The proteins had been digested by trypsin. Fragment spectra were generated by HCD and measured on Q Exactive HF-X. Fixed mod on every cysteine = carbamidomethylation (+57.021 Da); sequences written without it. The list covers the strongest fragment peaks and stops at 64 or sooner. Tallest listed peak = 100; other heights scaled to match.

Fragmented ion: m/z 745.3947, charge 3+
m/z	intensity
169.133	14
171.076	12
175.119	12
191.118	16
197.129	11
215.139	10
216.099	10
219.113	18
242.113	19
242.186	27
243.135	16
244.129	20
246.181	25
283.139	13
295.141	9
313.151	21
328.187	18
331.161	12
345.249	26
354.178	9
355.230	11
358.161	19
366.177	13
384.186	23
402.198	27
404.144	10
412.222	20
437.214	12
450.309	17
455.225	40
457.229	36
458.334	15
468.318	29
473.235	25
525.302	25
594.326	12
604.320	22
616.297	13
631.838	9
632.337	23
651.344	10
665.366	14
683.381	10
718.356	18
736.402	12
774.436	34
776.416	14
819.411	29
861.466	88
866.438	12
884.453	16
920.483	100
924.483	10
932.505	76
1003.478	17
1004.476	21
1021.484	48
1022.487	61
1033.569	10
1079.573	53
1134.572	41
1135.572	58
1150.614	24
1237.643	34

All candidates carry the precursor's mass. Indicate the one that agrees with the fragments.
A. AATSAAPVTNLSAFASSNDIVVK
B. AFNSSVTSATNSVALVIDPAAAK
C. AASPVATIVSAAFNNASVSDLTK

A, that is, AATSAAPVTNLSAFASSNDIVVK.

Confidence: confident
Fragment annotation:
861.466,y(8)
932.505,y(9)
1079.573,y(10)
455.225,b(6)-H2O
1237.643,y(12)
774.436,y(7)
402.198,b(5)
345.249,y(3)
473.235,b(6)
246.181,y(2)
525.302,int PVTNL
1150.614,y(11)
384.186,b(5)-H2O
313.151,b(4)-H2O
412.222,int PVTN
244.129,b(3)
884.453,b(10)
458.334,y(4)
866.438,b(10)-H2O
331.161,b(4)
651.344,b(8)-H2O
404.144,int SSND
Looks chimeric with: VDLEIPTAFAQASK (2+, m/z 745.40): b(3) 328.187, b(4) 457.229, y(9) 920.483, y(10) 1033.569